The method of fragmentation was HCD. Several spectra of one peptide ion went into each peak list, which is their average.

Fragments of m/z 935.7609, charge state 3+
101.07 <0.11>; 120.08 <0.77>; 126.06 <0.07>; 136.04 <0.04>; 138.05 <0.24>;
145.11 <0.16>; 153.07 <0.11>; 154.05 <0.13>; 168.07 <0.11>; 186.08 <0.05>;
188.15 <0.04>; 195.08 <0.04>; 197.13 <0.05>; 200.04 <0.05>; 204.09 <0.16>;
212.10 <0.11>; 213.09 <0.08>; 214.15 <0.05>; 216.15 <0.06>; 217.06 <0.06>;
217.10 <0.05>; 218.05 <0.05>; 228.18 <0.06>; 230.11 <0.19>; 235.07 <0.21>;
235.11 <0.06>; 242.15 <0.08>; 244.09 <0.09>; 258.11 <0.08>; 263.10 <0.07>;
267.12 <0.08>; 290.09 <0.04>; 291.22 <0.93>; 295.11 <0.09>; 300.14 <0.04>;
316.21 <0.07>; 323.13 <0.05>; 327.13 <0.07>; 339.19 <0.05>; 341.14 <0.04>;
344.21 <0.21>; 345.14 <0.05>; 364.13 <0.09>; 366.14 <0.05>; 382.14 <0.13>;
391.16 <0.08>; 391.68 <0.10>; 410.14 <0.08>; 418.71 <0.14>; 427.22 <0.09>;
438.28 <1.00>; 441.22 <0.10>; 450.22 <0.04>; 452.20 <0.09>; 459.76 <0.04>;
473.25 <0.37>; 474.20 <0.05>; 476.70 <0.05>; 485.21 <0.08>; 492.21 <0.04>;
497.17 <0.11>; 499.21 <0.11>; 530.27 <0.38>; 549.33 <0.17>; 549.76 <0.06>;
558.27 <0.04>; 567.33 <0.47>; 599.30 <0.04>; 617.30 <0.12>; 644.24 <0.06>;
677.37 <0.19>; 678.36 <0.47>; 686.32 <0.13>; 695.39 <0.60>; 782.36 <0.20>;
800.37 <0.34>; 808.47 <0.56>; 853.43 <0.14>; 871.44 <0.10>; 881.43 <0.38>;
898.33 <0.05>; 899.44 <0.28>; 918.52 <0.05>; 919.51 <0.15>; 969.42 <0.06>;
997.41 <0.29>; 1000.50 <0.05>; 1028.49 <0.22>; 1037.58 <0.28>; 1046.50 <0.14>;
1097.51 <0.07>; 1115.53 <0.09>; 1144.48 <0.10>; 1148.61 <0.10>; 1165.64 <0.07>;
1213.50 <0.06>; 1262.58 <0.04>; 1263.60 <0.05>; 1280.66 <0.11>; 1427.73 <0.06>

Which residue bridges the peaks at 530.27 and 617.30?
Spacing 87.03 -> serine (S), residue mass 87.03.

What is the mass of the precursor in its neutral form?
From (m/z − 1.00728) × 3 we get 2804.261 Da.

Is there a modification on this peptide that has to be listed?
Yes, it has an iTRAQ 4-plex tag on the N-terminus, phosphorylation on S7, oxidation on M12 and an iTRAQ 4-plex tag on K22.

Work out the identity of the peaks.
y1 +K(itraq4): 291.22
y2 +F: 438.28
y3 +E: 567.33
y4 +Q: 695.39
y5 +I: 808.47
y7 +TQ: 1037.58
y8 +Q: 1165.64
y9 +D: 1280.66
y10 +F: 1427.73
b1 +(itraq4)-A: 216.15
b3 +GA: 344.21
b4 +E: 473.25
b5 +G: 530.27
b6 +S: 617.30
b9 +S(ph)NV: 997.41
b10 +F: 1144.48
y4-H2O: 677.37
y4-NH3: 678.36
y4-H2O^2+: 339.19
y6-H2O: 918.52
y6-NH3: 919.51
y6-H2O^2+: 459.76
y8-NH3: 1148.61
b7-H3PO4: 686.32
b8-H3PO4: 800.37
b9-H3PO4: 899.44
b10-H3PO4: 1046.50
b11-H2O: 1213.50
a1: 188.15
a3: 316.21
a9: 969.42
internal QT-H2O: 212.10
internal QI-CO: 214.15
internal SM(ox)-H2O: 217.06
internal FS-H2O: 217.10
internal QT: 230.11
internal SM(ox): 235.07
internal FS: 235.11
internal QI: 242.15
internal DQ: 244.09
internal QE: 258.11
internal FD: 263.10
internal M(ox)F-CO: 267.12
internal M(ox)F: 295.11
internal DQT-H2O: 327.13
internal DQT: 345.14
internal FSM(ox)-H2O: 364.13
internal FSM(ox): 382.14
internal FDQ: 391.16
internal M(ox)FD: 410.14
internal FDQT: 492.21
internal SM(ox)FD: 497.17
immonium Q: 101.07
immonium F: 120.08
whole tag: 145.11

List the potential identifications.
(itraq4)-AGAEGSS(ph)NVFSM(ox)FDQTQIQEFK(itraq4)
Confidence: fairly confident
Could also be: (itraq4)-AGAEGS(ph)SNVFSM(ox)FDQTQIQEFK(itraq4) (doubtful)